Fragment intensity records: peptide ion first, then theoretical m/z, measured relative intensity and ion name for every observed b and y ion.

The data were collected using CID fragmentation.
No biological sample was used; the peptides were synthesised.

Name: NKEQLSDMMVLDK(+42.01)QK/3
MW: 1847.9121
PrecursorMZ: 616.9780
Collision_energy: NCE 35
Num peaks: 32
186.60 6 b3++
243.15 4 b2+
275.17 3 y2+
337.20 7 y5++
350.68 1 b6++
372.19 3 b3+
386.73 8 y6++
408.20 3 b7++
445.28 13 y3+
452.25 11 y7++
473.72 15 b8++
500.25 4 b4+
517.77 7 y8++
539.24 46 b9++
560.30 69 y4+
575.29 11 y9++
588.77 100 b10++
645.32 48 b11++
673.39 73 y5+
675.34 10 y11++
700.36 3 b6+
702.83 32 b12++
772.46 35 y6+
787.88 17 b13++
803.89 3 y13++
815.39 7 b7+
851.91 48 b14++
867.94 8 y14++
903.50 10 y7+
946.43 13 b8+
1077.47 13 b9+
1176.54 5 b10+

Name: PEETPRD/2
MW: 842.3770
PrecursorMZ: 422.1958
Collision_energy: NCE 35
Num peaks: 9
227.10 44 b2+
356.15 26 b3+
373.67 2 y6++
387.20 21 y3+
457.19 7 b4+
488.25 30 y4+
554.25 5 b5+
617.29 100 y5+
746.33 28 y6+

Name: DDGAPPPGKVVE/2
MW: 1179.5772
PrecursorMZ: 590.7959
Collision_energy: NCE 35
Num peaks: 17
231.06 5 b2+
247.13 2 y2+
288.08 23 b3+
359.12 41 b4+
363.21 2 y7++
411.74 70 y8++
456.17 2 b5+
467.74 2 b10++
475.77 1 y10++
517.27 17 b11++
533.28 4 y11++
628.37 2 y6+
725.42 6 y7+
822.47 100 y8+
835.39 2 b9+
934.46 8 b10+
1033.53 10 b11+

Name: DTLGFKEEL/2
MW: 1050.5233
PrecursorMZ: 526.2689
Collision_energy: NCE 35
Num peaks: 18
217.08 18 b2+
261.14 4 y2+
330.17 11 b3+
331.68 1 b6++
387.19 21 b4+
390.19 2 y3+
396.20 1 b7++
418.23 40 y7++
460.72 28 b8++
468.76 5 y8++
518.28 32 y4+
534.26 8 b5+
662.35 2 b6+
665.35 28 y5+
722.37 100 y6+
791.39 15 b7+
835.46 43 y7+
920.44 58 b8+

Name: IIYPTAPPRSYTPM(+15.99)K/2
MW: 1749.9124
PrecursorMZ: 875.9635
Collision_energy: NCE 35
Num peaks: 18
390.24 4 b3+
391.20 24 y3+
582.30 8 y10++
588.34 4 b5+
632.82 8 y11++
659.38 32 b6+
681.35 76 y12++
729.39 8 b13++
762.88 100 y13++
802.91 4 b14++
819.42 8 y14++
1092.55 92 y9+
1163.59 12 y10+
1259.68 8 b11+
1264.64 8 y11+
1360.73 40 b12+
1361.69 52 y12+
1524.75 4 y13+

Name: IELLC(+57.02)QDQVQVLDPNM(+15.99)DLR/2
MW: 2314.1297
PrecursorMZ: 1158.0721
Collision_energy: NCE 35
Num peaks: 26
403.23 1 y3+
550.27 1 y4+
629.33 1 b5+
664.31 2 y5+
757.39 3 b6+
761.36 100 y6+
872.42 5 b7+
876.39 75 y7+
923.92 5 y15++
980.47 2 y16++
989.47 41 y8+
1000.48 5 b8+
1037.01 6 y17++
1088.54 28 y9+
1099.55 26 b9+
1101.53 2 y18++
1216.60 33 y10+
1227.60 15 b10+
1315.67 11 y11+
1326.67 34 b11+
1439.76 37 b12+
1443.73 6 y12+
1554.78 42 b13+
1558.75 6 y13+
1686.81 3 y14+
1846.84 4 y15+

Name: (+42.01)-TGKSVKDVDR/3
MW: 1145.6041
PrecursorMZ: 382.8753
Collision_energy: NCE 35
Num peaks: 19
175.12 12 y1+
252.62 3 y4++
290.15 11 y2+
316.67 8 y5++
322.19 1 b6++
329.18 2 b3+
366.21 2 y6++
389.21 15 y3+
409.72 9 y7++
416.21 2 b4+
429.24 2 b8++
473.77 6 y8++
486.75 6 b9++
502.28 100 y9++
504.24 54 y4+
515.28 7 b5+
632.34 3 y5+
643.38 3 b6+
818.44 2 y7+

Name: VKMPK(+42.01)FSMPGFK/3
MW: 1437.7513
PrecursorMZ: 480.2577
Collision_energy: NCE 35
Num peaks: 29
147.11 1 y1+
224.63 13 y4++
228.17 20 b2+
290.15 3 y5++
294.18 2 y2+
313.69 46 b5++
333.67 9 y6++
351.20 3 y3+
359.21 12 b3+
387.22 38 b6++
407.20 21 y7++
430.74 23 b7++
448.26 87 y4+
456.26 5 b4+
492.25 4 y8++
496.26 19 b8++
540.78 36 y9++
544.79 1 b9++
573.30 1 b10++
579.30 28 y5+
606.30 100 y10++
626.37 19 b5+
646.83 5 b11++
666.33 83 y6+
670.35 65 y11++
773.44 10 b6+
813.40 52 y7+
860.47 6 b7+
991.51 6 b8+

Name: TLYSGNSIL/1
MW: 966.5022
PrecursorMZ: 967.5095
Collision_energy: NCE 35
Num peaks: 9
378.20 1 b3+
446.26 3 y4+
503.28 4 y5+
522.26 3 b5+
590.31 25 y6+
636.30 13 b6+
723.33 29 b7+
753.38 57 y7+
836.41 100 b8+